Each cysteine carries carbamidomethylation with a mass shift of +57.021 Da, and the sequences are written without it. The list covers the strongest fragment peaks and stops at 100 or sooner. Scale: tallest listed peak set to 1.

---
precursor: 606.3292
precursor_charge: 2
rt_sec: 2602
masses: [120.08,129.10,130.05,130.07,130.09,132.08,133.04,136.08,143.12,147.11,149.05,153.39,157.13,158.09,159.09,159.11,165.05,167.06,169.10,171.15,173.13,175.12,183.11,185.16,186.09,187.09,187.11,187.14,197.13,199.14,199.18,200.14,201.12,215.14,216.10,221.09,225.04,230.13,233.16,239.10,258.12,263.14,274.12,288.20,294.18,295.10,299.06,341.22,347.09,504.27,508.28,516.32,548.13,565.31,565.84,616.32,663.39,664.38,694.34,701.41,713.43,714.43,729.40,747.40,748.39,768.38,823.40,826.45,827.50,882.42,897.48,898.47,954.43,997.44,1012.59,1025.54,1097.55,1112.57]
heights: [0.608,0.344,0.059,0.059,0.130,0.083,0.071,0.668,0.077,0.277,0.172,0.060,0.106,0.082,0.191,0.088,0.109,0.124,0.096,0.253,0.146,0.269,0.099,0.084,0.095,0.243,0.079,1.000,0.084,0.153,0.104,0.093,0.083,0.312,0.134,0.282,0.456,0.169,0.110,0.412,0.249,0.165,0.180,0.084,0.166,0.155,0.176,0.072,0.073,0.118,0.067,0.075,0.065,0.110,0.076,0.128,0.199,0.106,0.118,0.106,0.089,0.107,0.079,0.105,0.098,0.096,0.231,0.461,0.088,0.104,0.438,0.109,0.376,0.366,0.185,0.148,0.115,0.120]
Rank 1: VSQAYFEVLR (firm)
Mods: none | Formula: C56H86N14O16 | Mass error: +7.6 ppm | Bond coverage: 8 of 9
Annotation: {"136.08": "imm(Y)", "120.08": "imm(F)", "826.45": "y6", "897.48": "y7", "175.12": "y1", "663.39": "y5", "1025.54": "y8", "1112.57": "y9", "504.27": "y8-H2O++", "169.10": "b2-H2O", "159.11": "a2", "288.20": "y2", "158.09": "y1-NH3", "187.11": "b2", "516.32": "y4"}

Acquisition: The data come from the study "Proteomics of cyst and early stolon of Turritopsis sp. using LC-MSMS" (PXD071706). Proteins were proteolysed with trypsin. Spectra were recorded on LTQ Orbitrap using HCD fragmentation.